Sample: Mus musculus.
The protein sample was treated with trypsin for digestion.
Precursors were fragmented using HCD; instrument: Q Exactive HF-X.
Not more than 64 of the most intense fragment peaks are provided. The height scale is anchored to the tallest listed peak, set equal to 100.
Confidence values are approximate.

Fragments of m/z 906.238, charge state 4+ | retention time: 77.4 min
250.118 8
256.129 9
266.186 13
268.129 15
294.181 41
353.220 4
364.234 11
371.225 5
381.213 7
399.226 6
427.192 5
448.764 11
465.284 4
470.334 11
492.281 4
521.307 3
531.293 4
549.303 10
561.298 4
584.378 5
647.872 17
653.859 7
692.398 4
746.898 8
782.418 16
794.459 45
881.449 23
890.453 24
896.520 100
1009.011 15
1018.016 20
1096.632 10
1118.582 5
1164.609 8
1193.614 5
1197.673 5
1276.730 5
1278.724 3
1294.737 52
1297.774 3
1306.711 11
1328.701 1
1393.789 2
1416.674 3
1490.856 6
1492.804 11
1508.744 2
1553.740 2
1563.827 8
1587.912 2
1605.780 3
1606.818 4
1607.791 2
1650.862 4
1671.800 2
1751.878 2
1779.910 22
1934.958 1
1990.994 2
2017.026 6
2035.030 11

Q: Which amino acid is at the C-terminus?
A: It is lysine (K).

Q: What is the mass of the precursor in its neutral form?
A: Take the m/z, subtract 1.00728, multiply what remains by 4, and you get 3620.923 Da.

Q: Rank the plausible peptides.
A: LIHTLDDRTQLWASEPGTPPVPTSLPSQNPILK
Est. probability: 0.99

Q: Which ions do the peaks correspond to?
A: {"int. PGT": 256.129, "int. PPV": 294.181, "b3": 364.234, "int. PTSL": 399.226, "int. PSQN": 427.192, "y8^2": 448.764, "b4": 465.284, "y4": 470.334, "int. PPVPT": 492.281, "int. PGTPPV": 549.303, "y5": 584.378, "y12^2": 647.872, "b11^2": 653.859, "b12^2": 746.898, "b13^2": 782.418, "y15^2": 794.459, "b15-18^2": 881.449, "b15^2": 890.453, "y8": 896.520, "b18-18^2": 1009.011, "b18^2": 1018.016, "y10": 1096.632, "b21^2": 1164.609, "y11": 1197.673, "y12-18": 1276.730, "a11": 1278.724, "y12": 1294.737, "b11": 1306.711, "y14": 1490.856, "b12": 1492.804, "b13": 1563.827, "y15": 1587.912, "b14": 1650.862, "b15": 1779.910, "b18-18": 2017.026, "b18": 2035.030}

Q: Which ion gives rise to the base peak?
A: m/z 896.520 represents y8, namely the last 8 residues (PSQNPILK), charge 1+.

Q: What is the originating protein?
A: Serrate RNA effector molecule homolog (Srrt, Q99MR6), residues 526 to 558.